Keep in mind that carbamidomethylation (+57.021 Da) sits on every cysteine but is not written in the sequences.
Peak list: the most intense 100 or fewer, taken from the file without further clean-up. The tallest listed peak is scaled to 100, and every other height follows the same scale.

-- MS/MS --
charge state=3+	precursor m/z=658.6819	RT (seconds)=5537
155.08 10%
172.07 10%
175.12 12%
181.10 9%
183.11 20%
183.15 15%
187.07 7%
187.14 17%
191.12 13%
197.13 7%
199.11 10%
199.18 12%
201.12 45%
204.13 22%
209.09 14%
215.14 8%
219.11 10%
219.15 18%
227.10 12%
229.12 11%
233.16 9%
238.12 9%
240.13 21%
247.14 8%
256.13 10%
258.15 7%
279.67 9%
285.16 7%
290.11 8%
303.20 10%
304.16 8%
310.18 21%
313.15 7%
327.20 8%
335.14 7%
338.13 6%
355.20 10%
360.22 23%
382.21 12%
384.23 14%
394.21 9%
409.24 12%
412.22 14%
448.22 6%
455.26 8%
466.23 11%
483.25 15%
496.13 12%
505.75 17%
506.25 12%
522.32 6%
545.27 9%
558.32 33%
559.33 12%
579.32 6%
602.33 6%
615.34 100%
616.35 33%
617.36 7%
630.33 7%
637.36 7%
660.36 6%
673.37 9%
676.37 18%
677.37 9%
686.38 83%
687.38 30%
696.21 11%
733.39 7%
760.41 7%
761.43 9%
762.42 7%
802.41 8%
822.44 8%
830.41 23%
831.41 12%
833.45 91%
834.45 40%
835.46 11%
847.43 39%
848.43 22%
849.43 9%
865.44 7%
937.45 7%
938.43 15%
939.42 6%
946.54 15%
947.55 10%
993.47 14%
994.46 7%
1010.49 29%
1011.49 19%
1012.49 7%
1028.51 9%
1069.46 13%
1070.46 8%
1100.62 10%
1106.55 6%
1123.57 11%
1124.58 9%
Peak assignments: 155.08 [int(GP)] | 172.07 [int(GN)] | 191.12 [int(FA-CO)] | 199.11 [a2+] | 204.13 [y2+] | 209.09 [b2-H2O+] | 219.11 [int(FA)] | 227.10 [b2+] | 238.12 [int(GPT-H2O)] | 240.13 [int(EK-H2O)] | 256.13 [int(GPT)] | 258.15 [int(EK)] | 279.67 [y6++] | 285.16 [int(IGN)] | 303.20 [y3+] | 313.15 [int(GPTG)] | 335.14 [int(GNY)] | 338.13 [b3-H2O+] | 355.20 [int(PEK)] | 360.22 [y4+] | 382.21 [int(PIGN)] | 412.22 [int(PTGVG)] | 448.22 [int(IGNY)] | 466.23 [b4-H2O+] | 505.75 [b9-H2O++] | 506.25 [b9-H2O++ iso1] | 545.27 [int(PIGNY)] | 558.32 [y6+] | 559.33 [y6+ iso1] | 615.34 [y7+] | 616.35 [y7+ iso1] | 617.36 [y7+ iso2] | 676.37 [b6-H2O+] | 677.37 [b6-H2O+ iso1] | 686.38 [y8+] | 687.38 [y8+ iso1] | 733.39 [b7-H2O+] | 833.45 [y9+] | 834.45 [y9+ iso1] | 835.46 [y9+ iso2] | 847.43 [b8-H2O+] | 848.43 [b8-H2O+ iso1] | 849.43 [b8-H2O+ iso2] | 865.44 [b8+] | 946.54 [y10+] | 1010.49 [b9-H2O+] | 1011.49 [b9-H2O+ iso1] | 1012.49 [b9-H2O+ iso2] | 1028.51 [b9+] | 1123.57 [b10-H2O+] | 1124.58 [b10-H2O+ iso1]
Ranked matches:
  EPEKPIGNYLFAGPTGVGK, probability 0.99
PTMs: none | Elemental formula: C91H140N22O27 | Monoisotopic mass: 1973.0258 Da | Precursor mass error: -1.0 ppm | Intensity explained: 64% | Backbone bonds with an ion: 10 of 18 | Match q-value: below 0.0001 | Organism: Ruegeria pomeroyi

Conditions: Species listed for the study: Alteromonas macleodii and Ruegeria pomeroyi DSS-3. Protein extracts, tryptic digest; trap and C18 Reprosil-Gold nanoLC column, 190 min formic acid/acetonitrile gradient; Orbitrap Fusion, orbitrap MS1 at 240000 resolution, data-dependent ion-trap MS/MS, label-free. Sample conditions: strain: DSS-3; material: cells; medium: acetate. The proteins had been digested by trypsin. MS instrument: Orbitrap Fusion.